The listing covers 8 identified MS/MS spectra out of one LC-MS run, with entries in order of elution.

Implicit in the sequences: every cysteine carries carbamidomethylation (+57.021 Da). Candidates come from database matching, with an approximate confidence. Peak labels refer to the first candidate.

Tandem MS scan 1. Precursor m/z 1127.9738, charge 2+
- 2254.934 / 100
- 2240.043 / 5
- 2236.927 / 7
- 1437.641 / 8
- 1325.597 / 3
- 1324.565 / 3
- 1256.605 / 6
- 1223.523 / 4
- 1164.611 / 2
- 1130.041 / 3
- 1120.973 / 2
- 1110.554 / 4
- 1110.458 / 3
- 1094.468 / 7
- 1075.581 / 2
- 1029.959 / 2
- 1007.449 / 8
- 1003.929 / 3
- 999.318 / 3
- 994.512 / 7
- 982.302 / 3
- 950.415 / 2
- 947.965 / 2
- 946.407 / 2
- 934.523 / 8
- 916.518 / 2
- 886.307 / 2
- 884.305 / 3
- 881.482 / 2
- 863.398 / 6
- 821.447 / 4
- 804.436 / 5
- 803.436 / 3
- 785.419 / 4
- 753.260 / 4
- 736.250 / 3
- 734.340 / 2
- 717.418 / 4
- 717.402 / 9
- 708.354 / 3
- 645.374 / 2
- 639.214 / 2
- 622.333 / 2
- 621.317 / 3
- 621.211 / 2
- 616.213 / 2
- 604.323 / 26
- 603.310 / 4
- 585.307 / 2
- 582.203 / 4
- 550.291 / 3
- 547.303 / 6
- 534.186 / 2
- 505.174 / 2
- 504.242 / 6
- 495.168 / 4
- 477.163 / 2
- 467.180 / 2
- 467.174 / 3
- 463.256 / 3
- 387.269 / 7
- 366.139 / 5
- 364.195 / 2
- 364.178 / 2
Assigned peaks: 387.269 y(3) +LVR, 547.303 y(4) +C, 604.323 y(5) +G, 717.402 y(6) +I, 994.512 y(8) +NY, 1256.605 y(10) +FD, 495.168 b(4), 582.203 b(5) +S, 639.214 b(6) +G, 753.260 b(7) +N, 884.305 b(8) +M, 999.318 b(9) +D, 477.163 b(4)-H2O, 621.211 b(6)-H2O, 736.250 b(7)-NH3, 982.302 b(9)-NH3, 467.174 a(4), 2254.934 parent
Interpretation: YSDESGNMDFDNYIGCLVR
Confidence: 99%
Lower-ranked matches: none
Neutral mass: 2253.933 Da

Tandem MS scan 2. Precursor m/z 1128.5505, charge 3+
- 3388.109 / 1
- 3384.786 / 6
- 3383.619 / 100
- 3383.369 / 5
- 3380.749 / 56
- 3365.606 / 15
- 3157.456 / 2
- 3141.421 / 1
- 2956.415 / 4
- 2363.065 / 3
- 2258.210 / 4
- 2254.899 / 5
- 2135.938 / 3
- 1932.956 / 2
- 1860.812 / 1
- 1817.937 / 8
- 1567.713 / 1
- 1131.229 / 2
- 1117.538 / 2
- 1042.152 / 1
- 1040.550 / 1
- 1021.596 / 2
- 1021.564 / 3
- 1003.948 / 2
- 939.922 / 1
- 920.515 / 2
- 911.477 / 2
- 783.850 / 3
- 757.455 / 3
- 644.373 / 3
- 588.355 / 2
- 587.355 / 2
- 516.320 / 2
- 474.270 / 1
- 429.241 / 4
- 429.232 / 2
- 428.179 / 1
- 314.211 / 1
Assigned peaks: 516.320 y(4), 644.373 y(5) +Q, 757.455 y(6) +L, 920.515 y(7) +Y, 1021.564 y(8) +T, 1817.937 y(15), 1932.956 y(16) +D, 3157.456 y(27), 314.211 b(3) +ILS, 429.232 b(4) +D, 783.850 b(14)++, 939.922 b(17)++ +PNT, 1003.948 b(18)++ +Q, 2135.938 b(19) +E, 2363.065 b(21) +NL, 1860.812 b(17)-H2O, 3383.619 parent
Interpretation: ILSDPDDDTKGFFDPNTQENLTYLQLVER
Confidence: 90%
Lower-ranked matches: none
Neutral mass: 3382.630 Da

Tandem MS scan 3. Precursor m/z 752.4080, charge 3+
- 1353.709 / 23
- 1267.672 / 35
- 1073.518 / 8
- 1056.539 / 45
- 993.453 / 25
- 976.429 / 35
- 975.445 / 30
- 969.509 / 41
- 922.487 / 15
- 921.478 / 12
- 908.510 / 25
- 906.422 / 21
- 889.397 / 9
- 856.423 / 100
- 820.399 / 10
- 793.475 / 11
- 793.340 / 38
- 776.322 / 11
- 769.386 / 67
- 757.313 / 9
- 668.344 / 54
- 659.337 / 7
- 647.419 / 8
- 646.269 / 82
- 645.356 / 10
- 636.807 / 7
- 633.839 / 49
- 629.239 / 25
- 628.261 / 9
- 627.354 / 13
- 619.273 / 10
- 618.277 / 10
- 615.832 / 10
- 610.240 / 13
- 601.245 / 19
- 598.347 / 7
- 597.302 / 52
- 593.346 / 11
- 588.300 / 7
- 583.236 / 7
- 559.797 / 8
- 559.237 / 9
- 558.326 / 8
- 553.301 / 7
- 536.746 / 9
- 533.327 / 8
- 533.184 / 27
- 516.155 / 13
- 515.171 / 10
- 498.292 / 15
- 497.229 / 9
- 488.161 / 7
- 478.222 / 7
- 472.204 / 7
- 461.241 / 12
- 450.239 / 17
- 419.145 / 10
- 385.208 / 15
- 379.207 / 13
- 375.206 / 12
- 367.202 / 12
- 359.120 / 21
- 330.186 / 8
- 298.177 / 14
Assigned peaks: 533.327 y(5), 793.475 y(7) +FL, 908.510 y(8) +D, 593.346 b(6), 921.478 b(9) +VND, 461.241 b(9)++, 553.301 b(11)++ +LA
Interpretation: GSHLVVVNDLAELDFLSSIVK
Confidence: 90%
Lower-ranked matches: none
Neutral mass: 2254.202 Da

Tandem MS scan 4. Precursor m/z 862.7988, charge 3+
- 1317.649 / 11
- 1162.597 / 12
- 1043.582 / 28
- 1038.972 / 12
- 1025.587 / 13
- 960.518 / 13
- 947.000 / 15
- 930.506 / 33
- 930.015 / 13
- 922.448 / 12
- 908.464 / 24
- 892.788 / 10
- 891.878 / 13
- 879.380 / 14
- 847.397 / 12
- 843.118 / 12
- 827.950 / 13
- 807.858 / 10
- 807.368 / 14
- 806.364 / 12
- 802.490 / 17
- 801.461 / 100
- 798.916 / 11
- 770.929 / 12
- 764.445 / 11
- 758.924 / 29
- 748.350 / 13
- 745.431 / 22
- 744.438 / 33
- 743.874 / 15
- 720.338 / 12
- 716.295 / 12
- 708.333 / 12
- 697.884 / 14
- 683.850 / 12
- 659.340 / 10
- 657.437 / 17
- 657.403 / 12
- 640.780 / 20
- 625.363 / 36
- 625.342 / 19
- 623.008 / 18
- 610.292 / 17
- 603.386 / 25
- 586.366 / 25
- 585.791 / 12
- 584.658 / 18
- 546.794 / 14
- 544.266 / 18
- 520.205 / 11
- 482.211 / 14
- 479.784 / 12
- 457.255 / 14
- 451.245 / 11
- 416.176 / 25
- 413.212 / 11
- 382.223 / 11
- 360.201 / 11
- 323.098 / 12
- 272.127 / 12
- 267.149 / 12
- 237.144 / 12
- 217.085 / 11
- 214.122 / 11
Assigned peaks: 586.366 y(5), 657.403 y(6) +A, 744.438 y(7) +S, 801.461 y(8) +G, 930.506 y(9) +E, 1043.582 y(10) +L, 625.363 b(6), 1317.649 b(12), 1025.587 y(10)-H2O, 413.212 internal-VQGQ
Interpretation: IVVQGQPGDEFFIILEGSAAVLQR
Confidence: 90%
Lower-ranked matches: none
Neutral mass: 2585.375 Da

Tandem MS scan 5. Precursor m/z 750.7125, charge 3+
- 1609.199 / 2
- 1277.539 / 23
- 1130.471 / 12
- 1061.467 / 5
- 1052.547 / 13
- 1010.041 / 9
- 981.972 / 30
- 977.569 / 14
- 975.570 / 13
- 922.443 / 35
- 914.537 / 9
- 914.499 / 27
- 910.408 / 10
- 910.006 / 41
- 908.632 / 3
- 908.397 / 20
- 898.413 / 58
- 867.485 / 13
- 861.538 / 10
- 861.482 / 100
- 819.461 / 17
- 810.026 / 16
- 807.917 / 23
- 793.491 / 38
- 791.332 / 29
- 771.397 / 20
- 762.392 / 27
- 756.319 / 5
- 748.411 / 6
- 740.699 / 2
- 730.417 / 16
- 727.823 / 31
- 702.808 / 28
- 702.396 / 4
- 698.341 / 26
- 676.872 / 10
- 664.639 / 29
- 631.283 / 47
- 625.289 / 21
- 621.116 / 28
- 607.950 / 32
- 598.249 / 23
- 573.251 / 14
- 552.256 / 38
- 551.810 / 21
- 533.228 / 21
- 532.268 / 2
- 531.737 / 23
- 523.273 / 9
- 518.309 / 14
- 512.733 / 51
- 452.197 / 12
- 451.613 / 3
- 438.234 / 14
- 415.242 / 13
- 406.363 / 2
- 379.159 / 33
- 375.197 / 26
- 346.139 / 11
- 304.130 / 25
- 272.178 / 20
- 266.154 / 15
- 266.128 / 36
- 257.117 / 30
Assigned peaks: 518.309 y(4), 748.411 y(6) +TE, 861.482 y(7) +L, 551.810 y(9)++ +QL, 676.872 y(11)++ +YS, 266.128 b(3) +GHA, 452.197 b(5) +AD, 698.341 b(7) +VF, 898.413 b(9) +EA, 1061.467 b(10) +Y, 981.972 b(18)++, 1130.471 b(11)-H2O
Interpretation: GHAADVFEAYSQLLTEMVLR
Confidence: 90%
Lower-ranked matches: none
Neutral mass: 2249.116 Da

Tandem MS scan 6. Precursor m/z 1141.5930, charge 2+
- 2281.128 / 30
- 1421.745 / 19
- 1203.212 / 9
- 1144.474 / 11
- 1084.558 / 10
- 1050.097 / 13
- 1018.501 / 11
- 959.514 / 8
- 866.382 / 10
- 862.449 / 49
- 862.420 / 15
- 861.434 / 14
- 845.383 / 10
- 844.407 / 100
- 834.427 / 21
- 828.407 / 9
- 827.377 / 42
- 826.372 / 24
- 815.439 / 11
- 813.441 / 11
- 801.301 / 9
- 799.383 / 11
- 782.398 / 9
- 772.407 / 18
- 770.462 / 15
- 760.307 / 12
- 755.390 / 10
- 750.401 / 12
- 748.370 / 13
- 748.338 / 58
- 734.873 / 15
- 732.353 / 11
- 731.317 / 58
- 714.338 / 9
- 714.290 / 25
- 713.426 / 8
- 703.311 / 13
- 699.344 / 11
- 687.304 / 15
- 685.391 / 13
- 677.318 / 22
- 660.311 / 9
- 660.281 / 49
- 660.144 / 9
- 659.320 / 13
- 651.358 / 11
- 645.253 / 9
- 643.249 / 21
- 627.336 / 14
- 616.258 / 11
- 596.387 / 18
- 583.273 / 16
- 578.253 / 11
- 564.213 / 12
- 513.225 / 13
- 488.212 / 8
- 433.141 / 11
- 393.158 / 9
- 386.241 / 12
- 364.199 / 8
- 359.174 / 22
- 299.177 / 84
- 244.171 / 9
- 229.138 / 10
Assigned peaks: 386.241 y(4), 596.387 y(6) +PI, 959.514 y(9) +FSE, 1421.745 y(13), 1084.558 y(20)++, 564.213 b(5), 677.318 b(6) +L, 748.338 b(7) +A, 861.434 b(8) +L, 660.281 b(6)-NH3, 731.317 b(7)-NH3, 844.407 b(8)-NH3, 359.174 internal-MNL, 393.158 internal-FMN
Interpretation: NGFMNLALPFFAFSEPIAAPK
Confidence: 90%
Lower-ranked matches: none
Neutral mass: 2281.171 Da

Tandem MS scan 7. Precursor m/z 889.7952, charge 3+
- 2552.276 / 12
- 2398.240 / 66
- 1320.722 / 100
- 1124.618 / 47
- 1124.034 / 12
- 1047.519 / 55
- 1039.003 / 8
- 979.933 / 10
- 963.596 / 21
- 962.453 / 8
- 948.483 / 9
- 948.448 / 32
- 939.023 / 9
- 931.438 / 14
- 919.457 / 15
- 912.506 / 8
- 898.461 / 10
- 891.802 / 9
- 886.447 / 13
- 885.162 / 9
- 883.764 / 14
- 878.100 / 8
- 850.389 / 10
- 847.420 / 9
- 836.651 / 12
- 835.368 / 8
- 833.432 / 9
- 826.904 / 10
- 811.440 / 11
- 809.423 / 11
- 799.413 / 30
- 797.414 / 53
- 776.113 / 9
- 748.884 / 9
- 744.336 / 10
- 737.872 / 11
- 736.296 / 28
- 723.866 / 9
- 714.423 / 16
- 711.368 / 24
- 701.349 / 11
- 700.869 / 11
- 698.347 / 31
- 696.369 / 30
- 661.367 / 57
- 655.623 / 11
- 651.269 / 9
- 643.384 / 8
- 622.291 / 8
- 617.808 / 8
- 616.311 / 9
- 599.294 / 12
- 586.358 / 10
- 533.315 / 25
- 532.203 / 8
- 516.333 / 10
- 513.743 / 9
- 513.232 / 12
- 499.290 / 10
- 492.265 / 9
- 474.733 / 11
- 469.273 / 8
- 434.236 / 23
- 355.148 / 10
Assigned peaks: 434.236 y(3) +TWK, 533.315 y(4) +V, 696.369 y(5) +Y, 797.414 y(6) +T, 1124.618 y(9) +DVL, 1320.722 y(11) +PV, 736.296 b(6), 948.448 b(8) +LV, 1047.519 b(9) +V
Interpretation: YSPDCILVVVSNPVDVLTYVTWK
Confidence: 90%
Lower-ranked matches: none
Neutral mass: 2666.364 Da

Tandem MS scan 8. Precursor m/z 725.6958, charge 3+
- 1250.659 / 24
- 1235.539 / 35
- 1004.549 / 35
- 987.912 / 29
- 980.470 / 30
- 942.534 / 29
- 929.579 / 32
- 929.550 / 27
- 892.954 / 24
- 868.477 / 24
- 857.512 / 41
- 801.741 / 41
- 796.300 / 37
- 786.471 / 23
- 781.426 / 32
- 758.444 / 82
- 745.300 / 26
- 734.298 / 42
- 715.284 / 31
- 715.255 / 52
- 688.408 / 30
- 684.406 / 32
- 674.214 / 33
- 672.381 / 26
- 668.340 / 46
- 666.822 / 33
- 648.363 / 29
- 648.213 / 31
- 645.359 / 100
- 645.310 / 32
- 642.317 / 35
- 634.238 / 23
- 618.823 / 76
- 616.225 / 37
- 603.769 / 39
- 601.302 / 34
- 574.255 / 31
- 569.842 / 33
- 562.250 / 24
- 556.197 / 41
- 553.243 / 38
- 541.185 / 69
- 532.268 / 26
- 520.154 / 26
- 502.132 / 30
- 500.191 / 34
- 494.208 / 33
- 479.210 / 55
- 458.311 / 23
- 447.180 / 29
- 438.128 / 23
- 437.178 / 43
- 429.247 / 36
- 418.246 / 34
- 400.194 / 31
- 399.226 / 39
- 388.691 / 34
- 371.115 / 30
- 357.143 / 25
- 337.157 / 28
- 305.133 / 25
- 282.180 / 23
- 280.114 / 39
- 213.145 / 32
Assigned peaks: 532.268 y(4), 645.359 y(5) +I, 758.444 y(6) +L, 857.512 y(7) +V, 569.842 y(10)++ +PIA, 357.143 b(4), 674.214 b(7) +SDD, 541.185 b(6)-H2O
Interpretation: [Acetyl]-AGADSDDSLYPIAVLIDELR
Confidence: 90%
Lower-ranked matches: none
Neutral mass: 2174.066 Da

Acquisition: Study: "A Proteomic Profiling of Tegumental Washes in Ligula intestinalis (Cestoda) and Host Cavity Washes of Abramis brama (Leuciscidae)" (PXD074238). The digestion used trypsin. Acquisition was done on timsTOF Pro.